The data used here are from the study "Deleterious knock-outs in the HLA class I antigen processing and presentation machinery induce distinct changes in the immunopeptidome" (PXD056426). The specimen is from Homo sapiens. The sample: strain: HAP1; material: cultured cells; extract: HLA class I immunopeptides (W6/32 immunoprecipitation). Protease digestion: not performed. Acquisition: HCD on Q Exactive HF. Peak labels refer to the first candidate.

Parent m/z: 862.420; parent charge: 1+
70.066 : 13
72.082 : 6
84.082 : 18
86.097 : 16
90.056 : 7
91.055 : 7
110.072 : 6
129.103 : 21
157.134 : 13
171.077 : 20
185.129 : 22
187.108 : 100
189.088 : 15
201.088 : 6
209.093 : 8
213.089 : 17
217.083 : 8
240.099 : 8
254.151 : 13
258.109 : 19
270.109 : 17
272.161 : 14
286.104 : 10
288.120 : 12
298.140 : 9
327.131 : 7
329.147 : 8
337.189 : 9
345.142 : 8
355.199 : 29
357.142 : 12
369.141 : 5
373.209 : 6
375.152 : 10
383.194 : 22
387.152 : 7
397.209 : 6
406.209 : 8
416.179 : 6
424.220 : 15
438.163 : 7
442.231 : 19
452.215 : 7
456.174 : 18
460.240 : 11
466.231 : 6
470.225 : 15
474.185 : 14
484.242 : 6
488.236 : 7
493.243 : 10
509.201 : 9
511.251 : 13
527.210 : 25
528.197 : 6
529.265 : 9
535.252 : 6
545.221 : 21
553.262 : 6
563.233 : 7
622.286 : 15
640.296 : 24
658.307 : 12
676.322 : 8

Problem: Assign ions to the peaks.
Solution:
ion	m/z
y1 +A	90.056
y2 +P	187.108
b2 +AL	185.129
b3 +S	272.161
b4 +T	373.209
b5 +S	460.240
b7 +SE	676.322
y3-H2O	298.140
b4-H2O	355.199
b5-H2O	442.231
b6-H2O	529.265
b7-H2O	658.307
a2	157.134
immonium P	70.066
immonium L/I	86.097

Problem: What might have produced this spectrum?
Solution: ALSTSSEPA - almost certain

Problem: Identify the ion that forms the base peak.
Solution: m/z 187.108 corresponds to y2, i.e. the last 2 residues (PA), charge 1+.

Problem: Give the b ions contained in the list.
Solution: b2, b3, b4, b5 and b7.

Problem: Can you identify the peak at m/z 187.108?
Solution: mz=187.108; ion=y2; description=the last 2 residues (PA), charge 1+